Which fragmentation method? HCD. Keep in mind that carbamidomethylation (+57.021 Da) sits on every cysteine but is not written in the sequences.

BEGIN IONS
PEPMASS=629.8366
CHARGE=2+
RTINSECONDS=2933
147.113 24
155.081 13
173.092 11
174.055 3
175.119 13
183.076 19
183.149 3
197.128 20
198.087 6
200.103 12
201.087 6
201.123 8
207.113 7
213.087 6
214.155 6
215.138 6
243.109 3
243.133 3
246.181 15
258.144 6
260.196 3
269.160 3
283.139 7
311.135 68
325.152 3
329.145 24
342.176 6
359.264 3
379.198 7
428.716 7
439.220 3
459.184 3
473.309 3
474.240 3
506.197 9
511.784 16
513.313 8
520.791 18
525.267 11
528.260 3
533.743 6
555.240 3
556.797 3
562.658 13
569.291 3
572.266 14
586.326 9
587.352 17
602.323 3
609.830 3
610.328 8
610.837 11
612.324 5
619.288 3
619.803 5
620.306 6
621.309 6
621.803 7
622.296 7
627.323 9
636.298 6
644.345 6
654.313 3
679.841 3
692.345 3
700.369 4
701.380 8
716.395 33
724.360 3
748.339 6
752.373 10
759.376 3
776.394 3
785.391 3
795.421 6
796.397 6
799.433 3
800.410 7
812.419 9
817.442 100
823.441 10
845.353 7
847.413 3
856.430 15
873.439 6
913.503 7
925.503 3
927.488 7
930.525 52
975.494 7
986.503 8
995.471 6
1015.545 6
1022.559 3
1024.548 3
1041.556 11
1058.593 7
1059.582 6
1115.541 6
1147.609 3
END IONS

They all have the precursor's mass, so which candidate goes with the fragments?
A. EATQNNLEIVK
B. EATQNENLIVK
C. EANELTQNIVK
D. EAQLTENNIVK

D: EAQLTENNIVK.

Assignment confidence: 99%
Peaks accounted for:
  817.442 y7
  311.135 b3-H2O
  930.525 y8
  716.395 y6
  329.145 b3
  147.113 y1
  197.128 int(LT-H2O)
  183.076 b2-H2O
  520.791 y9-H2O^2
  587.352 y5
  246.181 y2
  200.103 int(AQ)
  525.267 b5-H2O
  173.092 a2
  1041.556 y9-NH3
  913.503 y8-NH3
  800.410 y7-NH3
  1058.593 y9
  995.471 b9-H2O
  342.176 int(NNI)
  201.087 b2
  215.138 int(LT)
  556.797 y10-NH3^2
  473.309 y4
  359.264 y3
  654.313 b6-H2O
  459.184 int(TENN)
  799.433 y7-H2O